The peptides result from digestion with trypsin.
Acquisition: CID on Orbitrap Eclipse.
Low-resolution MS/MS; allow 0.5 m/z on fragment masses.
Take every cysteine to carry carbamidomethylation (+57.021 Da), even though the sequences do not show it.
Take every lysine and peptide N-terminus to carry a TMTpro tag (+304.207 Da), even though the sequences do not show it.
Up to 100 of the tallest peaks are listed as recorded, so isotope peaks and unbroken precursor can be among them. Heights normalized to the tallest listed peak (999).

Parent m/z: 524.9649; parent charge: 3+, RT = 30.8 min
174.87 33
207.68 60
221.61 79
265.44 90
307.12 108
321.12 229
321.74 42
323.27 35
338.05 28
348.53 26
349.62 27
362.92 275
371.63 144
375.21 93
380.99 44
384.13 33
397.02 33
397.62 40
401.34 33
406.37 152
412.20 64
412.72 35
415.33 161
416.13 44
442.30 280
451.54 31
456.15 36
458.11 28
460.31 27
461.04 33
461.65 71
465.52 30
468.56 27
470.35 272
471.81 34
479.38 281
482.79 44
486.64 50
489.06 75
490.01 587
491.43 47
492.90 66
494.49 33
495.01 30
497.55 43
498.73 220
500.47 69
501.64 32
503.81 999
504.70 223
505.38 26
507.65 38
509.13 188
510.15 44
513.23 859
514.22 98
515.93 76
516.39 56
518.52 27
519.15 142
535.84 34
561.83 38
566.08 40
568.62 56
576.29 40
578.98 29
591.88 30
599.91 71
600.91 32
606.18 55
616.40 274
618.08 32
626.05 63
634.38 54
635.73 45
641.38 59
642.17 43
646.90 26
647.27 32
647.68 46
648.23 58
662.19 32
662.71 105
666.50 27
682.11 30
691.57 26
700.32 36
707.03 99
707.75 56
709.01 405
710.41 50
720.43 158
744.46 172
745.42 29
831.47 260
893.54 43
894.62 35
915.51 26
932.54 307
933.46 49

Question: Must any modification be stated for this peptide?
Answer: None.

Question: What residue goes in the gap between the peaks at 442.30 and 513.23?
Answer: The spacing of 70.93 matches alanine (A), whose residue mass is 71.04.

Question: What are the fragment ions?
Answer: y3 375.21 | y5 616.40 | y6 744.46 | y7 831.47 | y8 932.54 | b1 442.30 | b2 513.23 | b3 641.38 | b3++ 321.12 | b4++ 371.63 | b5++ 415.33 | b6++ 479.38 | b5-H2O++ 406.37 | b6-H2O++ 470.35 | precursor-H2O+++ 519.15 | b2 M+1 514.22 | y6 M+1 745.42 | y8 M+1 933.46

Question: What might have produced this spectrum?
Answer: HAQTSQIQSIR
P(correct): 99%
Close rivals: none

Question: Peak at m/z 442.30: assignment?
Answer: Peak at m/z 442.30, assigned b1: the first residue (H), charge 1+.

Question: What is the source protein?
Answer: Beta-crystallin A1 (Cryba1, P02525), residues 184 to 194; number of other genes with the same peptide: 1.

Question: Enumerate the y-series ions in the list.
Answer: y3, y5, y6, y7 and y8.

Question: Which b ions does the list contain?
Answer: b1, b2, b3, b4, b5 and b6.